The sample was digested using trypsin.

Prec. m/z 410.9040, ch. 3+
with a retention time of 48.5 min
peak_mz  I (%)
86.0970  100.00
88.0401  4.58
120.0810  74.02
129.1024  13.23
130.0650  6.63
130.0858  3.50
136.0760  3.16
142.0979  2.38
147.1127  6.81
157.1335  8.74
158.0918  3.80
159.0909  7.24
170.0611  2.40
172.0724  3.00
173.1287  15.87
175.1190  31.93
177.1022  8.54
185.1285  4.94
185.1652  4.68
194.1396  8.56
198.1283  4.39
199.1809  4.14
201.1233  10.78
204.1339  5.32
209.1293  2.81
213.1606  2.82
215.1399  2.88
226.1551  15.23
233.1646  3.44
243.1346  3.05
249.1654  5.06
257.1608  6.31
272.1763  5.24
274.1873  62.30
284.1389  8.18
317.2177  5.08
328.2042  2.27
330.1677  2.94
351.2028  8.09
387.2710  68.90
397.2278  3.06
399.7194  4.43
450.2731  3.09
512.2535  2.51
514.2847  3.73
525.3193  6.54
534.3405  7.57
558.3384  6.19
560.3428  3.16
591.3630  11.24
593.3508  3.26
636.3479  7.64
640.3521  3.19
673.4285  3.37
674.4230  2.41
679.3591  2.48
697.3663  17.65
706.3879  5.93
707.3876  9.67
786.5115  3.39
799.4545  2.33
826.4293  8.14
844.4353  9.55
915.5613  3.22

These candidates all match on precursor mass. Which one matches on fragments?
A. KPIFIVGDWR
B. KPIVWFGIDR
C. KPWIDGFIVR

C - KPWIDGFIVR. Matched b and y ion counts: 2 for A, 2 for B and 11 for C.

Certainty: 0.99
Peak labels:
  86.0970 imm. L/I
  88.0401 imm. D
  120.0810 imm. F
  158.0918 y1-NH3
  159.0909 imm. W
  175.1190 y1
  185.1652 int. IV-CO
  194.1396 y3 2+
  209.1293 b2-NH3
  213.1606 int. IV
  226.1551 b2
  257.1608 y2-NH3
  274.1873 y2
  284.1389 int. PW
  387.2710 y3
  512.2535 int. PWID
  525.3193 b4
  534.3405 y4
  591.3630 y5
  679.3591 b6-H2O
  697.3663 b6
  706.3879 y6
  826.4293 b7-H2O
  844.4353 b7